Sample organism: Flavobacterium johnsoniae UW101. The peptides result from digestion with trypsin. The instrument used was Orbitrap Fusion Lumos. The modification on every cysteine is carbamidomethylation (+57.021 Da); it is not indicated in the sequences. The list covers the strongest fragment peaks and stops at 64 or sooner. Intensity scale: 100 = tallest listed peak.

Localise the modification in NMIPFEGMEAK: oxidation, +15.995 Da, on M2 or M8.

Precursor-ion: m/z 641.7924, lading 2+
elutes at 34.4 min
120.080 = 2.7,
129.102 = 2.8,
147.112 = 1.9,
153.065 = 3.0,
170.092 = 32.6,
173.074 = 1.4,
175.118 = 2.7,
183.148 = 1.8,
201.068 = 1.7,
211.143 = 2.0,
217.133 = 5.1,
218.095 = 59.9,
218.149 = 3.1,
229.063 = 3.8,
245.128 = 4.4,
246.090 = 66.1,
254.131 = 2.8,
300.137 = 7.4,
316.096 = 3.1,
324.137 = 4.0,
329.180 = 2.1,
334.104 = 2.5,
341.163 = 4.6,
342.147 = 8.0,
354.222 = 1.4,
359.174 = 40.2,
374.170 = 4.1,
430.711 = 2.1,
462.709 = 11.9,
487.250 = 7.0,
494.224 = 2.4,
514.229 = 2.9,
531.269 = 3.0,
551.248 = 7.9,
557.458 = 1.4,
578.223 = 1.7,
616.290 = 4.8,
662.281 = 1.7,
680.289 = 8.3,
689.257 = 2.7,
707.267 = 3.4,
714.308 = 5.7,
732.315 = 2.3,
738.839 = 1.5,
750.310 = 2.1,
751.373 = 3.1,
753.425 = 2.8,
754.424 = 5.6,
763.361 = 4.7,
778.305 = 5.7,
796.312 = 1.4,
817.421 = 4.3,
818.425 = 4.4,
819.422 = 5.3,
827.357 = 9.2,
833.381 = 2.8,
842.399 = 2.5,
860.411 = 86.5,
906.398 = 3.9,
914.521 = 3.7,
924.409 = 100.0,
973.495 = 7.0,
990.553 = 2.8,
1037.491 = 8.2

Site assignment: M8 (NMIPFEGM[Oxidation]EAK). There is a fit between b2 at 246.090, b3 at 359.174 and y8 at 924.409 and M8, and none between b2 at 246.090, b3 at 359.174 and y8 at 924.409 and M2.

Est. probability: 0.99
Fragment annotation:
- 120.080: imm. F
- 129.102: y1-H2O
- 147.112: y1
- 183.148: IP-CO internal
- 211.143: IP internal
- 217.133: PF-CO internal
- 218.095: a2
- 218.149: y2
- 229.063: b2-NH3
- 245.128: PF internal
- 246.090: b2
- 316.096: EGM[Oxidation]-H2O internal
- 329.180: y3-H2O
- 334.104: EGM[Oxidation] internal
- 341.163: b3-H2O
- 342.147: b3-NH3
- 359.174: b3
- 374.170: PFE internal
- 430.711: y8-CH4SO++
- 462.709: y8++
- 487.250: y5-CH4SO
- 494.224: y4
- 551.248: y5
- 578.223: PFEGM[Oxidation] internal
- 616.290: y6-CH4SO
- 662.281: y6-H2O
- 680.289: y6
- 707.267: PFEGM[Oxidation]E internal
- 763.361: y7-CH4SO
- 827.357: y7
- 860.411: y8-CH4SO
- 906.398: y8-H2O
- 924.409: y8
- 973.495: y9-CH4SO
- 1037.491: y9